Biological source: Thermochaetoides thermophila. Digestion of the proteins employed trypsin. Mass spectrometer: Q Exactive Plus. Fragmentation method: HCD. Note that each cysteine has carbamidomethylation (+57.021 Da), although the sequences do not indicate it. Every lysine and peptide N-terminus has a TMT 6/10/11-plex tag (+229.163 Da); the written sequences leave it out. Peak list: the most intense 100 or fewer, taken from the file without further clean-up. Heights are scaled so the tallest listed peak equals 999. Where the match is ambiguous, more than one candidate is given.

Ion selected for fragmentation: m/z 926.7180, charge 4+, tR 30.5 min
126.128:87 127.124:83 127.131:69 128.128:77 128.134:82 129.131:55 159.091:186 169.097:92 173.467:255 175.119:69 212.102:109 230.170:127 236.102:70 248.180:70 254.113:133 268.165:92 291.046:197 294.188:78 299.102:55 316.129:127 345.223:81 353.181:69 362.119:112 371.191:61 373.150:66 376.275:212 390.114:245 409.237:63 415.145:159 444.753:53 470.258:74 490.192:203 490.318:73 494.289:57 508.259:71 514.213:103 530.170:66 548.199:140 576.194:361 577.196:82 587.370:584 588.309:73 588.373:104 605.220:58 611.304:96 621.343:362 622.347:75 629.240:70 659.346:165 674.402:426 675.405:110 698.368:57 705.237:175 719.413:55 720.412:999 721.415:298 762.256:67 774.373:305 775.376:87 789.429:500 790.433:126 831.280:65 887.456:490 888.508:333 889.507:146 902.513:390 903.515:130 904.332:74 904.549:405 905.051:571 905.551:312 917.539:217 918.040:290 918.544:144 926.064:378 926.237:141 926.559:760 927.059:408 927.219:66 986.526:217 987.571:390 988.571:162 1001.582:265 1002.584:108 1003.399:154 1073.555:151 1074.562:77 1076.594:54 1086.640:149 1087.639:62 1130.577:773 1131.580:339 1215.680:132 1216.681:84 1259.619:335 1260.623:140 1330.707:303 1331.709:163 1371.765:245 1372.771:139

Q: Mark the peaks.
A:
- y1, 376.275
- y2, 490.318
- y3, 587.370
- y3++, 294.188
- y4, 674.402
- y5, 789.429
- y6, 902.513
- y7, 1001.582
- y11, 1371.765
- b2, 508.259
- b3, 621.343
- b4, 720.412
- b6, 888.508
- b7, 987.571
- b8, 1086.640
- b9, 1215.680
- b10, 1330.707
- internal-VPA, 268.165
- internal-VPSS, 371.191
- internal-DPDS, 415.145
- internal-PSSVV, 470.258
- internal-DPNY, 490.192
- internal-PDSDV, 514.213
- internal-PAVVED, 611.304
- whole tag, 230.170
- reporter ion, 126.128
- reporter ion, 127.124
- reporter ion, 127.131
- reporter ion, 128.128
- reporter ion, 128.134
- reporter ion, 129.131
- y3 isotope, 588.373
- b3 isotope, 622.347
- y4 isotope, 675.405
- b4 isotope, 721.415
- y5 isotope, 790.433
- b6 isotope, 889.507
- y6 isotope, 903.515
- b7 isotope, 988.571
- y7 isotope, 1002.584
- b8 isotope, 1087.639
- b9 isotope, 1216.681
- b10 isotope, 1331.709
- y11 isotope, 1372.771

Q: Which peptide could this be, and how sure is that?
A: DYIVPAVVEDPNYDPDSDVPSSVVIDSPNK
Certainty: firm

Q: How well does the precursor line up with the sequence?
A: The theoretical m/z is 926.7212, which gives an error of -3.5 ppm.

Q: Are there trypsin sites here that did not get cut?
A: Zero missed sites.

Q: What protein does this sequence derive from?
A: Splicing factor U2AF subunit (CTHT_0003520, G0RZM8, Chaetomium thermophilum), residues 349 to 378.

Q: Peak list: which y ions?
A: y1, y2, y3, y4, y5, y6, y7 and y11.